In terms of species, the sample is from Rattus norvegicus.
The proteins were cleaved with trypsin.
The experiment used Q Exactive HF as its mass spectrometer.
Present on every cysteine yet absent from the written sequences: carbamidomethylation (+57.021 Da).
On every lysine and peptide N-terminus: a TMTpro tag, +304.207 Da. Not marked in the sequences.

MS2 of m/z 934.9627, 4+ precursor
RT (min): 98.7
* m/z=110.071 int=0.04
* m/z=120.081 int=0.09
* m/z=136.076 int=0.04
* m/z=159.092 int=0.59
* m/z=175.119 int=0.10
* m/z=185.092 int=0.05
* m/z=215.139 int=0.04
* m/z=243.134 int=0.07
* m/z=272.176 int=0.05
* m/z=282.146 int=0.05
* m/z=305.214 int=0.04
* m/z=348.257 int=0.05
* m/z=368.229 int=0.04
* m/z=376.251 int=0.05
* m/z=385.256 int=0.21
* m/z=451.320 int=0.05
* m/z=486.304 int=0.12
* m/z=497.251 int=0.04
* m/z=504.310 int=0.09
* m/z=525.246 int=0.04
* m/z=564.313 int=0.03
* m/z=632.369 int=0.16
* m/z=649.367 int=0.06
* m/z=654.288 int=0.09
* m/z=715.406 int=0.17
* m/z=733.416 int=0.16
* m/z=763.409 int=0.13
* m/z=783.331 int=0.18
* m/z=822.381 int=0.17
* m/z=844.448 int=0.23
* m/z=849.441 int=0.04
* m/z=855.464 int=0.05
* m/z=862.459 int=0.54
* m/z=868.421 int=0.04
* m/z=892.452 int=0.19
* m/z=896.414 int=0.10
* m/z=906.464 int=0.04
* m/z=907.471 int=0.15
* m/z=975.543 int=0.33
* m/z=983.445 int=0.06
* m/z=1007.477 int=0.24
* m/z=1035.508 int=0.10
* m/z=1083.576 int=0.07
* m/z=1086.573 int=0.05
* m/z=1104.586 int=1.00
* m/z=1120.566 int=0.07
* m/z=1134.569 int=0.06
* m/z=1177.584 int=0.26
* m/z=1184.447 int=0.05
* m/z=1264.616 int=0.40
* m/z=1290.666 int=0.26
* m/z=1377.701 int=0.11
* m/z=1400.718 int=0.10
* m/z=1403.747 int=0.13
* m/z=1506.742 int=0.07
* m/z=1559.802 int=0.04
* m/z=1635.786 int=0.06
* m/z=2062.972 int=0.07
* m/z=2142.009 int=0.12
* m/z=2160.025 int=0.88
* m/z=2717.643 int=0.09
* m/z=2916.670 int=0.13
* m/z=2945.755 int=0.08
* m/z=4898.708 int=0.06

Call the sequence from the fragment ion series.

The precursor is at m/z 934.9627, its charge is 4+, and its neutral mass is 3735.822 Da.

y ladder from the C-terminus, baseline water + proton = 19.018:
y1 175.119: +156.101 = R
y3 385.256: +210.137 = possibly L/I + P (order not shown)
y4 486.304: +101.048 = T
y5 649.367: +163.063 = Y
y6 763.409: +114.042 = N
y7 892.452: +129.043 = E
y8 1007.477: +115.025 = D
y9 1120.566: +113.089 = L/I
y10 1177.584: +57.018 = G
y11 1264.616: +87.032 = S
y12 1377.701: +113.085 = L/I
y13 1506.742: +129.041 = E
y14 1635.786: +129.044 = E
y? 2062.972: +427.186 = an open gap
y? 2160.025: +97.053 = P
Subtract the last y ion from the whole peptide (MH+): 1576.80 = an open gap

b series read N-terminus first; origin at a proton (1.007):
b1 376.251: +375.244 = A with the terminal +304.21
b2 504.310: +128.059 = Q
b3 632.369: +128.059 = Q
b4 733.416: +101.047 = T
b5 862.459: +129.043 = E
b6 975.543: +113.084 = L/I
b7 1104.586: +129.043 = E
b8 1290.666: +186.080 = W
b9 1403.747: +113.081 = L/I

Between the cleavages of b 1403.747 and y 2160.025, by the precursor mass: 174.06 = a mass that would fit S + S

Together the steps give AQQTELEWL{174.06}P{427.186}EELSGLDENYT{210.137}R, with each open stretch written as its mass. Mass does not tell L from I, so L stands for either.

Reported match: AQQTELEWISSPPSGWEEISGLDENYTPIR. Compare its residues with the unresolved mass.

SS accounts for the 174.06 gap (calc. 174.064).
PSGW accounts for the 427.186 gap (calc. 427.186).
PI accounts for the 210.137 gap (calc. 210.137).
The peptide's calculated mass is 3735.823 Da.

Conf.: almost certain, 99%
Explained peaks: 136.076 is immonium Y; 159.092 is immonium W; 175.119 is y1; 185.092 is int. SP; 215.139 is int. EL-CO; 243.134 is int. EL; 282.146 is int. SPP; 305.214 is intact tag; 348.257 is a1; 368.229 is y3-NH3; 376.251 is b1; 385.256 is y3; 486.304 is y4; 504.310 is b2; 525.246 is int. PPSGW; 632.369 is b3; 649.367 is y5; 654.288 is int. PPSGWE; 715.406 is b4-H2O; 733.416 is b4; 763.409 is y6; 844.448 is b5-H2O; 862.459 is b5; 892.452 is y7; 975.543 is b6; 1007.477 is y8; 1086.573 is b7-H2O; 1104.586 is b7; 1120.566 is y9; 1177.584 is y10; 1264.616 is y11; 1290.666 is b8; 1377.701 is y12; 1403.747 is b9; 1506.742 is y13; 1559.802 is b11-H2O; 1635.786 is y14; 2062.972 is y18; 2142.009 is y19-H2O; 2160.025 is y19